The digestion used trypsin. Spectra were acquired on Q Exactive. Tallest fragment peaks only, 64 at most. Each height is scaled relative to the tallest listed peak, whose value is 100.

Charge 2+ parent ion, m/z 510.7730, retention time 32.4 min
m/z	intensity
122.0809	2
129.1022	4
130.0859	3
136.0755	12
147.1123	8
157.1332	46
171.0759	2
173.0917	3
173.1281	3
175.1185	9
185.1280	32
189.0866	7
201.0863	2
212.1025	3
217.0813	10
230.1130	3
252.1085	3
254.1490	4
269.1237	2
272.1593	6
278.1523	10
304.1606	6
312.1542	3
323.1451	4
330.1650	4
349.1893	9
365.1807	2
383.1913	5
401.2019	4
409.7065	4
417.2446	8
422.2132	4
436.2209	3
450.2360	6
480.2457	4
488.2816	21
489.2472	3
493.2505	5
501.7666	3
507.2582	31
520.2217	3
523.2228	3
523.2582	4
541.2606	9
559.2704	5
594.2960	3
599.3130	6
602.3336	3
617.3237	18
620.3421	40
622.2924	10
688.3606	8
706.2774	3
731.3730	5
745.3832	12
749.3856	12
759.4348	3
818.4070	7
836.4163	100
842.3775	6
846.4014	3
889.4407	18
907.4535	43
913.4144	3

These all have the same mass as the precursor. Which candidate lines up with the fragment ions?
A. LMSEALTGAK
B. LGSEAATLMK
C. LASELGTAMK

C, i.e. LASELGTAMK. The b and y ions that match come to 2 for A, 3 for B and 12 for C.

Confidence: secure
Peak assignments: 147.11 (y1), 278.15 (y2), 349.19 (y3), 450.24 (y4), 507.26 (y5), 620.34 (y6), 749.39 (y7), 836.42 (y8), 907.45 (y9), 185.13 (b2), 272.16 (b3), 401.20 (b4), 129.10 (y1-H2O), 130.09 (y1-NH3), 489.25 (y5-H2O), 602.33 (y6-H2O), 731.37 (y7-H2O), 818.41 (y8-H2O), 409.71 (y8-H2O(2+)), 889.44 (y9-H2O), 254.15 (b3-H2O), 383.19 (b4-H2O), 157.13 (a2), 501.77 (parent-H2O(2+)), 173.09 (internal TA), 189.09 (internal SE-CO), 212.10 (internal GTA-H2O), 217.08 (internal SE), 230.11 (internal GTA), 312.15 (internal SEL-H2O), 330.17 (internal SEL)